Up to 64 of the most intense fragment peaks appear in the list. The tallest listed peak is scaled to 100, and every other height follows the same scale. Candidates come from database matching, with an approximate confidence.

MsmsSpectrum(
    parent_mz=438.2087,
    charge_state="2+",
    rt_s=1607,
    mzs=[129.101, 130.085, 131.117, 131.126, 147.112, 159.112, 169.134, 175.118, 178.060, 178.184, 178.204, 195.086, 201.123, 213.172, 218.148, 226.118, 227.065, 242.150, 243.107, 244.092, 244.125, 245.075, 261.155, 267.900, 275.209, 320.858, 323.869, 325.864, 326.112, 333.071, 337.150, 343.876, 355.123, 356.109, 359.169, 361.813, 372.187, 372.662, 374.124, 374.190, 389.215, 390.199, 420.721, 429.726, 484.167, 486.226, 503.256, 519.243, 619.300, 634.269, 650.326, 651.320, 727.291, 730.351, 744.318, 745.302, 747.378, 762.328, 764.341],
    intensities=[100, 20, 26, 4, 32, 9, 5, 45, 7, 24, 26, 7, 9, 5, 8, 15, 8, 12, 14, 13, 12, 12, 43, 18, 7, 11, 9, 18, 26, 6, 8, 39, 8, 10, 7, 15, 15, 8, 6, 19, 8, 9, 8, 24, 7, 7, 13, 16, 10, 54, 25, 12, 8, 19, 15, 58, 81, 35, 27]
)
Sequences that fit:
  IQDEENK | firm, 99%
Modifications: none
Mass error: -0.4 ppm
Cleavages seen: 6 of 6
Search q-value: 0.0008
Source protein: ERO1-like protein alpha (ERO1A, Q96HE7)
Protein positions: 335-341
Taxon: Homo sapiens
Annotation:
y1-H2O 129.101
y6-NH3 745.302
y5 634.269
y2 261.155
y6 762.328
y1 147.112
y1-NH3 130.085
y4 519.243
y6-H2O 744.318
y3-H2O 372.187
b2 242.150
y3 390.199
y6-H2O 2+ 372.662
Further peaks fit a co-eluting peptide: KPFNQNK, charge 2, m/z 438.24; its peaks: y3 389.215, y4 503.256, y5 650.326, y6 747.378

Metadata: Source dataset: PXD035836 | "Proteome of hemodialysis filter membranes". The biological source of the sample is Homo sapiens. Sample conditions: material: hemodialysis membrane eluate; clinical group: end stage renal disease; treatment: hemodialysis; extract: chaotropic buffer elution; method: Orbitrap Fusion Lumos. The proteins underwent trypsin digestion. Method used for fragmentation: HCD.